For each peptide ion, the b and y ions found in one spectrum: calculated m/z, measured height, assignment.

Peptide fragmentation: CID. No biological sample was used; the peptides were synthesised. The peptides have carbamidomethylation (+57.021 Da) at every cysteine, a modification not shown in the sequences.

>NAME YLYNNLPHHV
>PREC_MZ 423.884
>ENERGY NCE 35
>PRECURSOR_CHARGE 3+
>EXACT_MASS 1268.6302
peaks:
(245.1321,3) <y4^2>
(255.1452,2) <y2>
(277.1547,12) <b2>
(301.6741,1) <y5^2>
(358.6956,1) <y6^2>
(392.2041,3) <y3>
(415.7170,3) <y7^2>
(440.2180,1) <b3>
(489.2568,37) <y4>
(497.2487,100) <y8^2>
(508.2534,1) <b8^2>
(553.7907,7) <y9^2>
(554.2609,5) <b4>
(576.7829,2) <b9^2>
(602.3409,1) <y5>
(668.3038,16) <b5>
(716.3839,1) <y6>
(781.3879,1) <b6>
(830.4268,1) <y7>
(878.4407,1) <b7>
(1015.4996,1) <b8>
$$$$

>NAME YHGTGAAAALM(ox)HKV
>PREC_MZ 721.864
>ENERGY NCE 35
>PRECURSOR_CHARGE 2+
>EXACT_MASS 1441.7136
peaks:
(301.1295,70) <b2>
(358.1510,17) <b3>
(365.1694,6) <b8^2>
(383.2401,16) <y3>
(393.2206,5) <y7^2>
(400.6879,3) <b9^2>
(428.7391,3) <y8^2>
(457.2299,4) <b10^2>
(459.1987,8) <b4>
(464.2577,5) <y9^2>
(516.2201,8) <b5>
(530.2755,63) <y4>
(571.8030,36) <y12^2>
(587.2573,68) <b6>
(599.2771,5) <b12^2>
(640.3324,81) <y13^2>
(643.3596,20) <y5>
(658.2944,49) <b7>
(663.3246,100) <b13^2>
(785.4338,18) <y7>
(800.3686,19) <b9>
(856.4709,17) <y8>
(913.4526,36) <b10>
(927.5081,9) <y9>
(984.5295,26) <y10>
(1060.4880,23) <b11>
(1085.5771,11) <y11>
(1142.5986,98) <y12>
(1197.5470,10) <b12>
$$$$

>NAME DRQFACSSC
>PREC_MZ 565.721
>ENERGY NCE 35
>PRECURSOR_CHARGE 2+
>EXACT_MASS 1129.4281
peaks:
(179.0485,33) <y1>
(266.0805,26) <y2>
(272.1353,5) <b2>
(274.1348,1) <b4^2>
(353.1125,43) <y3>
(389.6687,1) <b6^2>
(400.1939,11) <b3>
(433.1847,1) <b7^2>
(476.7007,10) <b8^2>
(508.2079,5) <y8^2>
(513.1432,79) <y4>
(547.2623,100) <b4>
(584.1803,28) <y5>
(618.2994,94) <b5>
(731.2487,10) <y6>
(778.3301,96) <b6>
(859.3073,10) <y7>
(865.3621,48) <b7>
(952.3942,85) <b8>
$$$$

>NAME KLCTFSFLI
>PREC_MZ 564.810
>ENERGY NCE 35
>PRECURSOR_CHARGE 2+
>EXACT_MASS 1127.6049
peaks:
(242.1863,2) <b2>
(245.1860,11) <y2>
(252.1360,1) <b4^2>
(369.1862,1) <b6^2>
(392.2544,5) <y3>
(402.2169,6) <b3>
(442.7204,12) <b7^2>
(479.2864,11) <y4>
(499.2624,100) <b8^2>
(503.2646,5) <b4>
(626.3548,3) <y5>
(650.3331,12) <b5>
(727.4025,6) <y6>
(737.3651,5) <b6>
(884.4335,34) <b7>
(887.4332,3) <y7>
(997.5176,50) <b8>
(1000.5172,1) <y8>
$$$$

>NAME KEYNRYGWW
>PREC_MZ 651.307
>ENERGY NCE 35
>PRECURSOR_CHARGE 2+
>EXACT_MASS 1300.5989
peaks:
(205.0972,10) <y1>
(258.1448,4) <b2>
(268.1292,1) <b4^2>
(346.1797,1) <b5^2>
(384.1848,2) <y5^2>
(391.1765,9) <y2>
(421.2082,4) <b3>
(448.1979,5) <y3>
(456.2221,1) <b7^2>
(535.2511,27) <b4>
(549.2618,100) <b8^2>
(611.2612,15) <y4>
(691.3522,13) <b5>
(767.3624,9) <y5>
(854.4155,14) <b6>
(881.4053,19) <y6>
(911.4370,15) <b7>
(1044.4686,58) <y7>
(1097.5164,15) <b8>
(1173.5112,60) <y8>
$$$$

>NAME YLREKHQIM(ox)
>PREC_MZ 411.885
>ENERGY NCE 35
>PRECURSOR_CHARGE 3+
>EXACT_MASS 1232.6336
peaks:
(166.0532,100) <y1>
(217.1315,1) <b3^2>
(272.6310,1) <y4^2>
(277.1547,7) <b2>
(279.1373,27) <y2>
(281.6528,2) <b4^2>
(336.6785,56) <y5^2>
(345.7003,15) <b5^2>
(401.1998,6) <y6^2>
(414.2298,10) <b6^2>
(433.2558,6) <b3>
(478.2591,73) <b7^2>
(544.2548,71) <y4>
(562.2984,46) <b4>
(672.3497,1) <y5>
(690.3933,20) <b5>
(801.3923,2) <y6>
(827.4523,3) <b6>
(955.5108,1) <b7>
(957.4935,1) <y7>
$$$$

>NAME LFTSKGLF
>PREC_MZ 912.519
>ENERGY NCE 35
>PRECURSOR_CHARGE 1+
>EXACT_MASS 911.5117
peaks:
(261.1598,1) <b2>
(279.1703,1) <y2>
(336.1918,1) <y3>
(362.2074,2) <b3>
(449.2395,2) <b4>
(464.2867,5) <y4>
(551.3188,4) <y5>
(577.3344,9) <b5>
(634.3559,12) <b6>
(652.3665,7) <y6>
(747.4399,100) <b7>
(799.4349,2) <y7>
$$$$

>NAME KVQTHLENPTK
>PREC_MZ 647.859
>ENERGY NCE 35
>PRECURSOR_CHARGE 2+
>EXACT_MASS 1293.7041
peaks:
(228.1707,6) <b2>
(248.1605,7) <y2>
(345.2133,49) <y3>
(351.1951,1) <y6^2>
(354.2136,1) <b6^2>
(356.2292,5) <b3>
(418.7349,1) <b7^2>
(419.7245,6) <y7^2>
(457.2769,7) <b4>
(459.2562,69) <y4>
(470.2484,7) <y8^2>
(475.7563,10) <b8^2>
(524.2827,12) <b9^2>
(534.2776,24) <y9^2>
(574.8066,78) <b10^2>
(583.8118,100) <y10^2>
(588.2988,39) <y5>
(594.3358,41) <b5>
(701.3828,43) <y6>
(707.4199,26) <b6>
(836.4625,71) <b7>
(838.4418,46) <y7>
(939.4894,62) <y8>
(950.5054,65) <b8>
(1047.5582,4) <b9>
(1067.5480,31) <y9>
(1148.6058,15) <b10>
(1166.6165,23) <y10>
$$$$